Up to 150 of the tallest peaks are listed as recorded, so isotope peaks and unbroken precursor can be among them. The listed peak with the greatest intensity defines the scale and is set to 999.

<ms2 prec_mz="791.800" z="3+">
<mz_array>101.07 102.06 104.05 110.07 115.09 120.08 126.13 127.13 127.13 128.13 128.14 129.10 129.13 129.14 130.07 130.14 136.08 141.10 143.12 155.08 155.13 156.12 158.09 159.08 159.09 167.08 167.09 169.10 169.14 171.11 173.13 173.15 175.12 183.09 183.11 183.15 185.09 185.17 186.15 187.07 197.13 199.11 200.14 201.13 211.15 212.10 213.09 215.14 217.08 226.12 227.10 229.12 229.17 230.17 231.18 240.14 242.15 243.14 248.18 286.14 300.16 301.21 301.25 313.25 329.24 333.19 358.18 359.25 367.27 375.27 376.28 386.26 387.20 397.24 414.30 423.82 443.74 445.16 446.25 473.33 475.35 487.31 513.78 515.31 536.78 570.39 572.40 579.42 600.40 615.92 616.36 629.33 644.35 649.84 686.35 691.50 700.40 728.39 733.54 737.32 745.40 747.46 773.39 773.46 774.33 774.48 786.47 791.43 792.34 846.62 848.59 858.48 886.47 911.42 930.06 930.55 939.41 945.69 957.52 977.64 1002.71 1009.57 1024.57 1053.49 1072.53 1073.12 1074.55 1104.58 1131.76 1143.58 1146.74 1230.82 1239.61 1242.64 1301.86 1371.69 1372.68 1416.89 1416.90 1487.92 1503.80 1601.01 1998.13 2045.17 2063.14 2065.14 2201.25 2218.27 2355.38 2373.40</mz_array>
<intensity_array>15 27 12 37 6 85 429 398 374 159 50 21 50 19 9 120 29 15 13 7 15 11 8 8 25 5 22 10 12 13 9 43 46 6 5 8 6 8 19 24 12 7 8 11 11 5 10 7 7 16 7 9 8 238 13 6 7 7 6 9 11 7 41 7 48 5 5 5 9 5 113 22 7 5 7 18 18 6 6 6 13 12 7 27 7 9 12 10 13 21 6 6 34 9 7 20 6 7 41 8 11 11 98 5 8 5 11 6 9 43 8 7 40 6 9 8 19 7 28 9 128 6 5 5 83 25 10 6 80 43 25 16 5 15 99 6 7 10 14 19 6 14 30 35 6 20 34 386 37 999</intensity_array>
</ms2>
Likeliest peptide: (tmt)-VGEEELADAVEGVLK(tmt)K(tmt) (confidence 99%)
Modifications: a TMT 6/10/11-plex tag on the N-terminus, a TMT 6/10/11-plex tag on K15 and a TMT 6/10/11-plex tag on K16
Theoretical neutral mass: 2372.3771 Da
Bonds covered: 15 of 15
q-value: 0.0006
Protein: Gamma-glutamate-cysteine ligase (gshA, Q0KEU8)
Location: 251-266
Measured neutral mass: 2372.378 Da
Assigned peaks: 2373.40 precursor, 126.13 reporter, 127.13 reporter, 127.13 reporter, 230.17 intact tag, 128.13 reporter, 1002.71 y(5), 130.14 reporter, 376.28 y(1), 1301.86 y(8), 773.39 b(5), 1072.53 b(8), 1131.76 y(6), 128.14 reporter, 129.13 reporter, 329.24 b(1), 846.62 y(3), 1143.58 b(9), 301.25 a(1), 733.54 y(2), 886.47 b(6), 2045.17 y(15), 644.35 b(4), 1998.13 b(15), 957.52 b(7), 102.06 imm(E), 515.31 b(3), 386.26 b(2), 615.92 y(7)++, 129.14 reporter, 1487.92 y(10), 423.82 y(3)++, 1230.82 y(7), 1242.64 b(10), 1416.90 y(9), 1601.01 y(11), 231.18 intact tag iso1, 487.31 a(3), 745.40 a(5), 300.16 int. LAD, 367.27 y(2)++, 930.06 y(13)++, 286.14 int. DAV, 945.69 y(4), 858.48 a(6), 445.16 int. GEEE, 1371.69 b(11), 616.36 a(4), 359.25 y(1)-NH3

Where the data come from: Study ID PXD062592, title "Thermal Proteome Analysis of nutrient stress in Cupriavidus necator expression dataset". Origin (species): Cupriavidus necator H16. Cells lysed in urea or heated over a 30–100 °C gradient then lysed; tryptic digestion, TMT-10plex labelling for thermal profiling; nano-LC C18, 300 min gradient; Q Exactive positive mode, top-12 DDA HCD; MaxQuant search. Experimental condition: strain: H16; material: cells. Proteins were digested with trypsin. MS/MS acquired on Q Exactive. Where isotope peaks gave a fragment's charge, it was converted to its singly charged m/z.